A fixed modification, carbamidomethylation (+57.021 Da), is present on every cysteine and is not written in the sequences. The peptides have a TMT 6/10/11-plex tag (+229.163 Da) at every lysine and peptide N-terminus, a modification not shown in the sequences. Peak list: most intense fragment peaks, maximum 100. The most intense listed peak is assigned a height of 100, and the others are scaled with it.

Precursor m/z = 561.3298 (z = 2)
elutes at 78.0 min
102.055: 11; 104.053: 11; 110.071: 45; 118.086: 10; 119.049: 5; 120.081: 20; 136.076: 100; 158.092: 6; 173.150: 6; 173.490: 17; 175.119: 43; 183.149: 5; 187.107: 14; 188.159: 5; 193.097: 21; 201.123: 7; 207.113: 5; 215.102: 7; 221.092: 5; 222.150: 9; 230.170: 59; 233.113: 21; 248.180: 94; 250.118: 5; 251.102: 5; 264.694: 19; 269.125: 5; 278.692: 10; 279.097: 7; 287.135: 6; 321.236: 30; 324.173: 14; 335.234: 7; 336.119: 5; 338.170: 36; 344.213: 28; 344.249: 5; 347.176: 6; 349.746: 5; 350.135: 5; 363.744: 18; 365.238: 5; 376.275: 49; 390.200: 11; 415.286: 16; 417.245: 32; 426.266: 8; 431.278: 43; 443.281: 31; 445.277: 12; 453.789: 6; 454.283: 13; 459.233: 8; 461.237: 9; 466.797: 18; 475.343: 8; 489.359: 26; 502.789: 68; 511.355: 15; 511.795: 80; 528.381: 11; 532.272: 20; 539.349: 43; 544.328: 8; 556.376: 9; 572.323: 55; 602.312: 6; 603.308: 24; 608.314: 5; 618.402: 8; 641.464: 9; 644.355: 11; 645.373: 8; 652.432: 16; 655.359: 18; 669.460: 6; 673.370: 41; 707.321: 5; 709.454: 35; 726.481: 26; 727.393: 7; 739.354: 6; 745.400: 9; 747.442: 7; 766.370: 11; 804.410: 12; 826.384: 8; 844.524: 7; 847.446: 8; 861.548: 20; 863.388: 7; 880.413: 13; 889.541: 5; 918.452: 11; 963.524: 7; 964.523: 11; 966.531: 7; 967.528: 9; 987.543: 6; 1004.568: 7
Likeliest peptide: RGIIGYDV
Conf.: 0.95
Modifications: only the fixed ones
Molecular formula: C48[13C]4H85N12[15N]O14
Calculated mass: 1120.6443 Da
Explained intensity: 29%
Backbone bonds with an ion: 5 of 7
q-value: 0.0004
Precursor neutral mass: 1120.645 Da
Explained peaks:
mz,ion
118.086,y1
233.113,y2
556.376,b3
669.460,b4
335.234,b4++
726.481,b5
363.744,b5++
889.541,b6
445.277,b6++
1004.568,b7
502.789,b7++
215.102,y2-H2O
426.266,b2-NH3
539.349,b3-NH3
652.432,b4-NH3
709.454,b5-NH3
987.543,b7-NH3
528.381,a3
641.464,a4
861.548,a6
336.119,int(GYD)
136.076,imm(Y)
230.170,tag ion
Likely also present: NVETMNYADIER/3 at m/z 561.95, with y1 175.119, y3 417.245, b2 443.281, y4 532.272, b3 572.323, y5 603.308, b4 673.370, y6 766.370, b5 804.410, y7 880.413, b6 918.452

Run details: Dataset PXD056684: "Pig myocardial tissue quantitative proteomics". Source species: Sus scrofa domesticus. Conditions of this sample: strain: Large White; material: myocardial tissue. Cleaved with trypsin. These are HCD spectra acquired on Orbitrap Fusion.